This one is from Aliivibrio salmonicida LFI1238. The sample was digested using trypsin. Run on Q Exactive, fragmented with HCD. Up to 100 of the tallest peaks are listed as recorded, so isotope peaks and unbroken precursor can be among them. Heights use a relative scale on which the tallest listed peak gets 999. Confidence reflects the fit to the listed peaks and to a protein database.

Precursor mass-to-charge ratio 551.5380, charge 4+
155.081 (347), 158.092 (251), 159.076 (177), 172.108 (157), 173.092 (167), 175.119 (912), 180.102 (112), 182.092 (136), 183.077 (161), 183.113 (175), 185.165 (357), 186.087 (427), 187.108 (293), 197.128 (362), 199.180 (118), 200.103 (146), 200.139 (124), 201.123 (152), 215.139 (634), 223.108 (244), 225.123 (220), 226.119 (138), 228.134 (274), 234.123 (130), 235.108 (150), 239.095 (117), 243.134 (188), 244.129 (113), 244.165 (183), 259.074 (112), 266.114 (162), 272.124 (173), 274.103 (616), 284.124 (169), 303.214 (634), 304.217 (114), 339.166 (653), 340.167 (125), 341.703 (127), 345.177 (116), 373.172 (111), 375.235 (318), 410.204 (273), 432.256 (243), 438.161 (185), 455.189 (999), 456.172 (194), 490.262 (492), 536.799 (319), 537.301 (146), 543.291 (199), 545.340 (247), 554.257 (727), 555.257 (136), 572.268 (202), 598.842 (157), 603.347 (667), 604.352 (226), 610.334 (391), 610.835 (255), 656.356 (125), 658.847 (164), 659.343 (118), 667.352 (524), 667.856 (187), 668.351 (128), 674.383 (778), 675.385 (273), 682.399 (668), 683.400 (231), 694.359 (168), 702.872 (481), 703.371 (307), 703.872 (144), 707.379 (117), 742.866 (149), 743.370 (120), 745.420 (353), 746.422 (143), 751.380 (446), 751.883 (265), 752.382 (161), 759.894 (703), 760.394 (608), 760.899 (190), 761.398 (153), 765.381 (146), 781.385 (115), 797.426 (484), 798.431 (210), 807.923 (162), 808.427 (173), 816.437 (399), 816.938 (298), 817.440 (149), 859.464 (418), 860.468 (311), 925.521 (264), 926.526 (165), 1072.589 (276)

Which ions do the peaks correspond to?
175.12 → y1+ +R
303.21 → y2+ +K
432.26 → y3+ +E
545.34 → y4+ +L
682.40 → y5+ +H
341.70 → y5++
797.43 → y6+ +D
925.52 → y7+ +K
1072.59 → y8+ +F
536.80 → y8++
610.33 → y9++ +F
667.35 → y10++ +N
702.87 → y11++ +A
759.89 → y12++ +N
816.44 → y13++ +L
200.10 → b2+ +QA
572.27 → b6+
158.09 → y1-NH3+
658.85 → y10-NH3++
694.36 → y11-NH3++
751.38 → y12-NH3++
807.92 → y13-NH3++
182.09 → b2-H2O+
183.08 → b2-NH3+
284.12 → b3-NH3+
455.19 → b5-H2O+
456.17 → b5-NH3+
554.26 → b6-H2O+
781.39 → b8-H2O+
172.11 → a2+
155.08 → int(AT-H2O)
159.08 → int(TG)
173.09 → int(AT)
186.09 → int(NA)
200.14 → int(LN-CO)
215.14 → int(LE-CO)
225.12 → int(LE-H2O)
228.13 → int(LN)
243.13 → int(LE)
244.13 → int(KD)
272.12 → int(GDV)
274.10 → int(TGD)
373.17 → int(TGDV)
304.22 → y2+ isotope
537.30 → y8++ isotope
555.26 → b6-H2O+ isotope
610.84 → y9++ isotope
659.34 → y10-NH3++ isotope
667.86 → y10++ isotope
683.40 → y5+ isotope
703.37 → y11++ isotope
703.87 → y11++ 2nd isotope
751.88 → y12-NH3++ isotope
752.38 → y12-NH3++ 2nd isotope
760.39 → y12++ isotope
760.90 → y12++ 2nd isotope
761.40 → y12++ 3rd isotope
798.43 → y6+ isotope
808.43 → y13-NH3++ isotope
816.94 → y13++ isotope
817.44 → y13++ 2nd isotope
926.53 → y7+ isotope

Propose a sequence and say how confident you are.
QATGDVLNANFFKDHLEKR (very high, 99%)

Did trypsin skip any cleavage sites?
Count: 2. Location: after K13 and K18.

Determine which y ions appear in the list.
y1, y2, y3, y4, y5, y6, y7, y8, y9, y10, y11, y12 and y13.

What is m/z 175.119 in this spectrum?
For m/z 175.119, the assignment is y1+: the last residue (R), charge 1+.